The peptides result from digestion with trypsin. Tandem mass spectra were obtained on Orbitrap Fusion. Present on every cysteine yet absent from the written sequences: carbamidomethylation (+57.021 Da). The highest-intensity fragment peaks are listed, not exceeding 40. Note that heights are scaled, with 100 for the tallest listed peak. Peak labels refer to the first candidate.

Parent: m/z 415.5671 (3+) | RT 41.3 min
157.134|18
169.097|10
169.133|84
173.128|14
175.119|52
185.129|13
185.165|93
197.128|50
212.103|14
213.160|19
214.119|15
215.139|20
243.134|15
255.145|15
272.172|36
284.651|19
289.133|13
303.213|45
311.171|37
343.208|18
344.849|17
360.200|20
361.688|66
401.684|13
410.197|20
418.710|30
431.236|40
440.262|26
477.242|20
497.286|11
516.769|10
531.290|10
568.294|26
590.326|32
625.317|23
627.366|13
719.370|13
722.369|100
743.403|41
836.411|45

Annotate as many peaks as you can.
y1 = 175.119, y3 = 360.200, y4 = 431.236, y5 = 568.294, y5++ = 284.651, y6 = 625.317, y7 = 722.369, y7++ = 361.688, y8 = 836.411, y8++ = 418.710, y10++ = 516.769, y10+++ = 344.849, b2 = 213.160, y8-NH3++ = 410.197, a2 = 185.165, internal PV-CO = 169.133, internal PV = 197.128, internal NP = 212.103, internal VN = 214.119, internal PVN = 311.171

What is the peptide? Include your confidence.
VIPVNPGHAGQR
P(correct): 99%